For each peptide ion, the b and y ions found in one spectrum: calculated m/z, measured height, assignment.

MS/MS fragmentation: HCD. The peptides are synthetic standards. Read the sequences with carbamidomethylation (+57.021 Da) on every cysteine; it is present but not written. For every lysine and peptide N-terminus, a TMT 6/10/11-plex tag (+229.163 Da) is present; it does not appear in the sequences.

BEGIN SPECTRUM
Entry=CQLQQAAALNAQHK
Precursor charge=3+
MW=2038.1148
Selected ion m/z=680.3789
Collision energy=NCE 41
ProductMz  Abund (%)  Annotation
257.171  25  y2++
356.719  3  y4++
376.276  100  y1
390.201  22  b1
413.740  3  y5++
513.335  79  y2
518.259  95  b2
631.344  87  b3
641.393  13  y3
712.430  16  y4
759.402  78  b4
826.473  18  y5
887.461  39  b5
939.557  8  y6
958.498  26  b6
1010.594  6  y7
1029.535  25  b7
1081.632  2  y8
1100.572  18  b8
1152.669  3  y9
1213.656  2  b9
END SPECTRUM

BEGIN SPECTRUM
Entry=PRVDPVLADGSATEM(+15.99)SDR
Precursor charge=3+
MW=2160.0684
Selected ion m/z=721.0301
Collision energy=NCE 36
ProductMz  Abund (%)  Annotation
175.119  8  y1
242.166  3  b2++
290.146  1  y2
349.213  100  b4++
377.178  2  y3
397.740  8  b5++
447.274  16  b6++
503.816  17  b7++
524.213  2  y4
539.335  7  b8++
596.848  16  b9++
625.359  5  b10++
653.256  2  y5
668.875  5  b11++
697.419  15  b4
704.393  3  b12++
754.304  4  y6
754.917  2  b13++
794.472  1  b5
819.438  1  b14++
825.341  2  y7
893.541  11  b6
912.373  2  y8
969.394  7  y9
1006.625  4  b7
1077.662  1  b8
1084.421  5  y10
1155.458  5  y11
1192.689  2  b9
1268.542  2  y12
1464.663  4  y14
END SPECTRUM

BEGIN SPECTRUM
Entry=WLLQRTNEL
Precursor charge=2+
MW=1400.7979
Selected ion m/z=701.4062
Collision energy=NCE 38
ProductMz  Abund (%)  Annotation
132.102  9  y1
261.145  5  y2
375.187  3  y3
416.250  100  b1
463.792  40  b5++
476.235  2  y4
514.316  7  b6++
529.334  95  b2
571.338  25  b7++
632.336  14  y5
635.859  57  b8++
642.418  86  b3
760.395  23  y6
770.476  37  b4
873.479  41  y7
926.577  1  b5
986.563  52  y8
1027.625  2  b6
END SPECTRUM

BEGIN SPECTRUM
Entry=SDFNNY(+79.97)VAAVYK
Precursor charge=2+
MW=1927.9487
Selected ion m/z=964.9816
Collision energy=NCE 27
ProductMz  Abund (%)  Annotation
317.202  17  b1
376.276  65  y1
432.229  97  b2
539.339  100  y2
579.298  27  b3
638.407  36  y3
693.341  25  b4
709.445  34  y4
780.482  33  y5
807.383  17  b5
879.550  17  y6
1050.413  19  b6
1122.580  12  y7
1220.519  22  b8
1236.623  16  y8
1291.556  30  b9
1350.666  18  y9
1390.624  44  b10
1497.734  39  y10
1553.688  16  b11
END SPECTRUM

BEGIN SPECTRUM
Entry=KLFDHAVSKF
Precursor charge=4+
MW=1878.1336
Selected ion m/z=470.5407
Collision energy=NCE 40
ProductMz  Abund (%)  Annotation
294.218  2  b1++
350.760  4  b2++
367.227  9  b5+++
424.294  5  b3++
481.807  100  b4++
523.344  4  y2
550.337  10  b5++
585.855  1  b6++
610.376  13  y3
709.445  5  y4
780.482  1  y5
END SPECTRUM

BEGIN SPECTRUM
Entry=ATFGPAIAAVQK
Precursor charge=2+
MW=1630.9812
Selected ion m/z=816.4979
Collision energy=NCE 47
ProductMz  Abund (%)  Annotation
301.207  100  b1
376.276  39  y1
402.255  72  b2
504.334  21  y2
549.323  24  b3
603.403  8  y3
606.345  41  b4
674.440  7  y4
703.398  7  b5
745.477  8  y5
774.435  29  b6
858.561  2  y6
887.519  10  b7
958.556  8  b8
1029.593  3  b9
END SPECTRUM

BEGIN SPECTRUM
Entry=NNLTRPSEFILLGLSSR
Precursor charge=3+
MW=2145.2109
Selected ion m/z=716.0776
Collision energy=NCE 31
ProductMz  Abund (%)  Annotation
175.119  44  y1
414.748  100  b5++
519.289  56  y5
571.312  56  b8++
632.373  44  y6
644.846  22  b9++
672.388  22  b4
701.388  100  b10++
745.457  33  y7
757.930  78  b11++
814.472  44  b12++
842.983  67  b13++
858.541  22  y8
899.525  33  b14++
902.010  22  y16++
943.041  22  b15++
986.557  33  b16++
1005.609  33  y9
1318.737  67  y12
END SPECTRUM

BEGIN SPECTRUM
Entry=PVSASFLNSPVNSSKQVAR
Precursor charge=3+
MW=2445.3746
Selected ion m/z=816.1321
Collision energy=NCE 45
ProductMz  Abund (%)  Annotation
175.119  78  y1
246.156  9  y2
426.291  48  b2
473.283  11  y4
513.323  51  b3
584.361  59  b4
657.888  8  y10++
671.393  100  b5
701.404  5  y11++
818.461  59  b6
830.541  7  y5
917.573  9  y6
931.545  21  b7
987.557  7  b15++
1004.605  9  y7
1045.588  14  b8
1060.587  7  y18++
1118.648  17  y8
1132.620  7  b9
1217.716  7  y9
1229.673  4  b10
1314.769  27  y10
1401.801  12  y11
1515.844  7  y12
END SPECTRUM

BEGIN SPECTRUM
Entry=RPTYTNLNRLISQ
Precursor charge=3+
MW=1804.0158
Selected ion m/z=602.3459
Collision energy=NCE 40
ProductMz  Abund (%)  Annotation
147.076  75  y1
193.639  21  b1++
234.108  96  y2
242.166  2  b2++
292.690  11  b3++
347.193  4  y3
374.221  11  b4++
386.271  25  b1
424.745  20  b5++
481.766  100  b6++
529.801  4  y9++
538.309  55  b7++
584.372  7  b3
595.330  46  b8++
616.378  9  y5
673.381  29  b9++
729.923  12  b10++
730.421  66  y6
747.435  5  b4
786.465  5  b11++
829.981  4  b12++
843.505  21  y7
848.483  4  b5
957.548  25  y8
962.526  11  b6
1058.595  14  y9
1075.610  4  b7
1189.653  4  b8
1221.659  4  y10
1419.759  5  y12
END SPECTRUM

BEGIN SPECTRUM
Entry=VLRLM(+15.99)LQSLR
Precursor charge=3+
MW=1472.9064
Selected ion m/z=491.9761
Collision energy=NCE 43
ProductMz  Abund (%)  Annotation
175.119  100  y1
288.203  11  y2
299.716  35  b3++
329.239  50  b1
356.258  4  b4++
375.235  27  y3
429.775  6  b5++
442.323  28  b2
503.294  39  y4
550.347  8  b7++
593.863  6  b8++
616.378  33  y5
763.413  1  y6
END SPECTRUM

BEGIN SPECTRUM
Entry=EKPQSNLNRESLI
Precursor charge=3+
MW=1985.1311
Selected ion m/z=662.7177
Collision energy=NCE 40
ProductMz  Abund (%)  Annotation
132.102  17  y1
245.186  7  y2
332.218  5  y3
358.739  67  b2++
359.213  78  b1
407.265  4  b3++
471.295  41  b4++
514.811  24  b5++
571.832  83  b6++
617.362  10  y5
628.374  45  b7++
685.396  55  b8++
716.471  12  b2
731.405  18  y6
814.470  41  y12++
844.489  16  y7
871.484  8  b11++
958.532  24  y8
1045.564  36  y9
1173.622  8  y10
1270.675  100  y11
END SPECTRUM

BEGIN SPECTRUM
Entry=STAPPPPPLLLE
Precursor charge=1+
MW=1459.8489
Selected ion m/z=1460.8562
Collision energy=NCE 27
ProductMz  Abund (%)  Annotation
418.250  1  b2
489.287  10  b3
586.340  12  b4
681.418  4  y6
683.393  5  b5
778.471  33  y7
780.445  3  b6
875.524  27  y8
877.498  1  b7
972.576  100  y9
1043.614  4  y10
1087.635  3  b9
1200.719  5  b10
1313.803  8  b11
END SPECTRUM

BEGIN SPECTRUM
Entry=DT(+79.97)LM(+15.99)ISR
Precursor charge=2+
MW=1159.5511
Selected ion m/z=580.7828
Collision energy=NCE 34
ProductMz  Abund (%)  Annotation
175.119  100  y1
262.151  46  y2
345.197  100  b1
375.235  44  y3
522.270  25  y4
526.211  73  b2
635.354  76  y5
639.295  15  b3
786.331  27  b4
899.415  7  b5
986.447  3  b6
END SPECTRUM

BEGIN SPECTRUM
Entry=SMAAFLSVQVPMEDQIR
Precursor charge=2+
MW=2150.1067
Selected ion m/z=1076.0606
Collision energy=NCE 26
ProductMz  Abund (%)  Annotation
175.119  17  y1
317.202  25  b1
416.262  50  y3
448.243  25  b2
519.280  42  b3
531.289  17  y4
590.317  67  b4
737.385  67  b5
850.469  58  b6
888.424  100  y7
937.501  42  b7
987.493  25  y8
1036.570  25  b8
1115.551  33  y9
1164.628  50  b9
1214.620  25  y10
1263.697  67  b10
1301.652  67  y11
1414.736  42  y12
1561.804  33  y13
1632.841  25  y14
1703.879  17  y15
1735.860  8  b14
1834.919  8  y16
END SPECTRUM